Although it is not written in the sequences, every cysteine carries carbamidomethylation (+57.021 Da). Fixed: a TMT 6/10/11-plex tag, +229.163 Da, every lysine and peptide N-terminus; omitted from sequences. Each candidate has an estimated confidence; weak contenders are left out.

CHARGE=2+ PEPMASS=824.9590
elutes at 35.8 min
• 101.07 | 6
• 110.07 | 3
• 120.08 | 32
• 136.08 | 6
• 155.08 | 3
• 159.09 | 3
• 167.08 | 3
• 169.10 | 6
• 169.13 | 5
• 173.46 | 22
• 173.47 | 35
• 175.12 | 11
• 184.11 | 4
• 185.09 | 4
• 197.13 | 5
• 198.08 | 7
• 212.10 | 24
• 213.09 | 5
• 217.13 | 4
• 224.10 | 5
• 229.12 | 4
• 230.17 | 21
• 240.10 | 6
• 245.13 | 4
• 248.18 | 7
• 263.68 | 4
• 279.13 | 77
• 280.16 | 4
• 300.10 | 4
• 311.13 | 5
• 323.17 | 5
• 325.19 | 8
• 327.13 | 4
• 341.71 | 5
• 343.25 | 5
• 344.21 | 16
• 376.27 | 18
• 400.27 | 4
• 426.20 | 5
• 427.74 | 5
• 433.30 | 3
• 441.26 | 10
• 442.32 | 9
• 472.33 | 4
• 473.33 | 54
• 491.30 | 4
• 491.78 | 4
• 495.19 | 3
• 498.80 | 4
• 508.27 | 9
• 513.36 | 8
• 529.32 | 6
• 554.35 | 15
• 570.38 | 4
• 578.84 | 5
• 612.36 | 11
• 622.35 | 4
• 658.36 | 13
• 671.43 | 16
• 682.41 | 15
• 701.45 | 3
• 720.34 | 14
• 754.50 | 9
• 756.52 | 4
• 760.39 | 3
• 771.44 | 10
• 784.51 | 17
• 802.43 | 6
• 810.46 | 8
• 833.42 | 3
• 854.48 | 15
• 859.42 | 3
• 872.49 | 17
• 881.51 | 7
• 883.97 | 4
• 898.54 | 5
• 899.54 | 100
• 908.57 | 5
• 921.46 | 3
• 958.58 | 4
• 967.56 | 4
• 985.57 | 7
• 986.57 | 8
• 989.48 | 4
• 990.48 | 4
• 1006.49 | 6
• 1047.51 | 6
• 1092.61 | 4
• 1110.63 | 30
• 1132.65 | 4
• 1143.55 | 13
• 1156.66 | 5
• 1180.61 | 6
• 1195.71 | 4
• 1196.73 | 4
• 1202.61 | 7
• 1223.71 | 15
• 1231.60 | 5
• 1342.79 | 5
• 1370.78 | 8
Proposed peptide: LVAGTLDPNLFPY, 99%
Mods: only the fixed ones | Precursor error: -2.5 ppm | Cleavages seen: 10 of 12 | Termini: one end was not made by the enzyme
Assigned peaks: 120.08 (immonium F), 136.08 (immonium Y), 230.17 (tag ion), 279.13 (y2), 325.19 (int. PNL), 327.13 (int. DPN), 343.25 (b1), 426.20 (y3), 442.32 (b2), 513.36 (b3), 570.38 (b4), 671.43 (b5), 756.52 (a6), 784.51 (b6), 899.54 (b7), 1092.61 (b9-18), 1110.63 (b9), 1223.71 (b10), 1342.79 (a11), 1370.78 (b11)

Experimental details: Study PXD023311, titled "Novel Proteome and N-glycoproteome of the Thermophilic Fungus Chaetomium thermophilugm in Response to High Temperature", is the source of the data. Source species: Thermochaetoides thermophila. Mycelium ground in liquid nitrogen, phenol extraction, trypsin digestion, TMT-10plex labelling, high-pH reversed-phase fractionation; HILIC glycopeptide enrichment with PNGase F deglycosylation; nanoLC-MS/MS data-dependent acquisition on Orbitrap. Conditions of this sample: strain: CGMCC 3.17990; material: mycelium; medium: CCM medium; time: 3 days growth; temperature: 30, 50 and 55 °C mixed in one TMT set; fraction: 12. Protease for the digest: trypsin. Acquisition details: instrument Q Exactive Plus, fragmentation HCD.